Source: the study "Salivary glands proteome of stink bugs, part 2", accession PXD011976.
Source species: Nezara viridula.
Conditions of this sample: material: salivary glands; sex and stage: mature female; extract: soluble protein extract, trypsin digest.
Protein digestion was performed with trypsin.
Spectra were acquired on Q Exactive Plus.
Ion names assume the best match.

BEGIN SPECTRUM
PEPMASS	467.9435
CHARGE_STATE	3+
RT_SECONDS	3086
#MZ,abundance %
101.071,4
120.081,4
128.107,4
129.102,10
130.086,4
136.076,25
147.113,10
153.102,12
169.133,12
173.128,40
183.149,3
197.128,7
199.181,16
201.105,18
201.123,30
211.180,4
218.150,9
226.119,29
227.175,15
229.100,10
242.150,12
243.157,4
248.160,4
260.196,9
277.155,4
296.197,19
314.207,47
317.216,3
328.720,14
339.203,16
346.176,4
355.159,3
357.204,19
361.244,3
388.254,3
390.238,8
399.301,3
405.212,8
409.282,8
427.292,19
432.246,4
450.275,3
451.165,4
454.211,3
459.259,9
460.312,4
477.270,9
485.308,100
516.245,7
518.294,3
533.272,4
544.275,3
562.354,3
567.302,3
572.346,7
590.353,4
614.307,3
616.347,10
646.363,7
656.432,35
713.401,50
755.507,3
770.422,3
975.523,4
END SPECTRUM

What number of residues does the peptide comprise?
The peptide is 12 residues long.

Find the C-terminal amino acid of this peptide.
The residue is lysine (K).

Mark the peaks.
147.113 (y1); 260.196 (y2); 388.254 (y3); 485.308 (y4); 243.157 (y4^2); 616.347 (y5); 713.401 (y6); 357.204 (y6^2); 201.123 (b2); 314.207 (b3); 427.292 (b4); 590.353 (b5); 129.102 (y1-H2O); 130.086 (y1-NH3); 296.197 (b3-H2O); 409.282 (b4-H2O); 572.346 (b5-H2O); 173.128 (a2); 169.133 (internal VP-CO); 197.128 (internal VP); 199.181 (internal II-CO); 201.105 (internal PM-CO); 226.119 (internal PQ); 227.175 (internal II); 229.100 (internal PM); 242.150 (internal QL); 277.155 (internal IY); 339.203 (internal PQL); 390.238 (internal IIY); 454.211 (internal PMPQ); 101.071 (immonium Q); 136.076 (immonium Y)

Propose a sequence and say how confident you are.
SIIIYVPMPQLK - 99%

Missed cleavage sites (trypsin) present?
There are none.

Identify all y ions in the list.
y1, y2, y3, y4, y5 and y6.

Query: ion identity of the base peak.
Peak at m/z 485.308, assigned y4: the last 4 residues (PQLK), charge 1+.